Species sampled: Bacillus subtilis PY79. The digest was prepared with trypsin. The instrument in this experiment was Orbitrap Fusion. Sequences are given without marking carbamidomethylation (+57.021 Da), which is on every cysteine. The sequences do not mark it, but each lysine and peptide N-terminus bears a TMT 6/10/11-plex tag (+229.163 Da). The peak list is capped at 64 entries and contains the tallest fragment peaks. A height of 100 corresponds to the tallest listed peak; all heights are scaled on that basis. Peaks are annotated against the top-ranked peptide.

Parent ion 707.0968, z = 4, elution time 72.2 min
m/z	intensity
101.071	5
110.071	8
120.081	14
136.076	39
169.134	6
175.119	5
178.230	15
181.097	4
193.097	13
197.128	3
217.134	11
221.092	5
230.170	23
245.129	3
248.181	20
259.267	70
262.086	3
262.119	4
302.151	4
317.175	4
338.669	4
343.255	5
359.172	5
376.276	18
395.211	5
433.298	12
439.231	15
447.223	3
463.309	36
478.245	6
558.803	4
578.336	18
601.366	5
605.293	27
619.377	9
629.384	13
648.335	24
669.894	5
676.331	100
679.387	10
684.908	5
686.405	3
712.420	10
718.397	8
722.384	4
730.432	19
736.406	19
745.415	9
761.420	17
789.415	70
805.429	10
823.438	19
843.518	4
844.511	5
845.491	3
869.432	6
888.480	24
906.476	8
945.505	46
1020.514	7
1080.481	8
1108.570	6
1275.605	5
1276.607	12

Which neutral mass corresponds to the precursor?
The expression (m/z − 1.00728) × 4 evaluates to 2824.358 Da.

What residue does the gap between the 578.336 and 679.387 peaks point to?
Peak-to-peak difference 101.051; matches threonine (T), residue mass 101.048.

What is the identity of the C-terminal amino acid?
K (lysine).

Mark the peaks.
376.28 y1, 463.31 y2, 578.34 y3, 679.39 y4, 736.41 y5, 823.44 y6, 447.22 b2, 605.29 b4, 676.33 b5, 789.42 b6, 888.48 b7, 945.51 b8, 1108.57 b9, 718.40 y5-H2O, 805.43 y6-H2O, 906.48 y7-CH4SO, 1020.51 y8-CH4SO, 648.34 a5, 761.42 a6, 193.10 internal GY-CO, 217.13 internal PF-CO, 221.09 internal GY, 245.13 internal PF, 262.09 internal CT, 262.12 internal FN, 302.15 internal PFG, 359.17 internal PFGG, 101.07 imm. Q, 120.08 imm. F, 136.08 imm. Y, 230.17 whole tag

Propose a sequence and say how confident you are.
1. GCTGAIVGYQPFGGFNM[+15.9949]SGTDSK: 99%

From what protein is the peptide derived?
1-pyrroline-5-carboxylate dehydrogenase (rocA, P39634), residues 473 to 495.

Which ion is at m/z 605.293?
Assignment for m/z 605.293: b4, i.e. the first 4 residues (GCTG), charge 1+.

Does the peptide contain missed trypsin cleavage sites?
No, none.